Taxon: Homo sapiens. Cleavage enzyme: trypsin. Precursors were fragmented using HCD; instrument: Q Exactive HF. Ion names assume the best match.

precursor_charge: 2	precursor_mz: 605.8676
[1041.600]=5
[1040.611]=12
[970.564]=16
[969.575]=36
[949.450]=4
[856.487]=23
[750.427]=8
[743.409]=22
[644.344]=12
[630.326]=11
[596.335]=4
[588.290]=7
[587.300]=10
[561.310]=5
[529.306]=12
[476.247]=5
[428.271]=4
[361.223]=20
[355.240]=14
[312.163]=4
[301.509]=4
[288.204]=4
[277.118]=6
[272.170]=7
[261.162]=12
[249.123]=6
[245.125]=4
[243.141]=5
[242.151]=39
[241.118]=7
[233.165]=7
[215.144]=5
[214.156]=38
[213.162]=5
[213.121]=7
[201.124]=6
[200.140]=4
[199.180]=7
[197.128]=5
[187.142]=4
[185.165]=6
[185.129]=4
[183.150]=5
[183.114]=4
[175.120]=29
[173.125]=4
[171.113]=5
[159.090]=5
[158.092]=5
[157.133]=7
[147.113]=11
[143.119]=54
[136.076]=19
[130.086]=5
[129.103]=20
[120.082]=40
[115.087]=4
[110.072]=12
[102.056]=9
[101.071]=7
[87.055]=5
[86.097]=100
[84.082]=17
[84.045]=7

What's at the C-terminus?
R, arginine.

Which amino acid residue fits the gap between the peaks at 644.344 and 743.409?
Between the peaks lies a gap of 99.065, matching valine (V), for which the residue mass is 99.068.

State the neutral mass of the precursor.
1209.721 Da, obtained as 2 × (m/z − 1.00728).

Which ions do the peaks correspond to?
y1 at 175.120, y2 at 272.170, y5 at 529.306, y6 at 644.344, y7 at 743.409, y8 at 856.487, y9 at 969.575, y10 at 1040.611, b1 at 171.113, b2 at 242.151, b3 at 355.240, y1-NH3 at 158.092, y3-NH3 at 312.163, a1 at 143.119, a2 at 214.156, int AL-CO at 157.133, int TV-H2O at 183.114, int AL at 185.129, int LV-CO at 185.165, int TV at 201.124, int LV at 213.162, immonium L/I at 86.097

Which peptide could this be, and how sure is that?
[+57.0215]-LALLVDTVGPR, strong, 85%

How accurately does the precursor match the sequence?
The mass error is +10.3 ppm, as the calculated m/z is 605.8613.

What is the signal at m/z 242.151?
m/z 242.151 is b2: the first 2 residues (LA), charge 1+.

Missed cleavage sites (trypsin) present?
Missed cleavages: none.

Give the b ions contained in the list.
b1, b2 and b3.